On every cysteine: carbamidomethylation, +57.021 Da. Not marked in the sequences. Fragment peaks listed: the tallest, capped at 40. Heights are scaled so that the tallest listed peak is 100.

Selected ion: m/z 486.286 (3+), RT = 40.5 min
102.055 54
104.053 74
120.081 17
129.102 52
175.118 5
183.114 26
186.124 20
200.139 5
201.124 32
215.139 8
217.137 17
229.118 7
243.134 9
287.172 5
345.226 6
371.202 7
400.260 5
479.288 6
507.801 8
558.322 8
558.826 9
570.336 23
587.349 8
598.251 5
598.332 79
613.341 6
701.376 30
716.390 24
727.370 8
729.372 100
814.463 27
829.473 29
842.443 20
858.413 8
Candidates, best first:
1. EVITGKIEELGLR - very strong, 99%
Theoretical neutral mass: 1455.8297 Da | Share of listed intensity explained: 27% | Backbone bonds with an ion: 9 of 12 | Order not fixed by the main ion series: E1-V2, E9-L10, G11-L12
Ions assigned: 175.118 -> y1; 345.226 -> y3; 587.349 -> y5; 716.390 -> y6; 829.473 -> y7; 479.288 -> y8^2; 507.801 -> y9^2; 558.322 -> y10^2; 229.118 -> b2; 102.055 -> a1; 201.124 -> a2; 287.172 -> internal TGK; 558.826 -> y10^2 isotope

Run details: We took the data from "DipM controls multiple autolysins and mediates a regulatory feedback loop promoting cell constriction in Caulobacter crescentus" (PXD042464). Species sampled: Caulobacter vibrioides. The sample: strain: NA1000 derivative; material: cells; extract: anti-FLAG co-immunoprecipitation after formaldehyde crosslinking. The sample was digested using trypsin. Fragment spectra were generated by HCD and measured on Q Exactive Plus.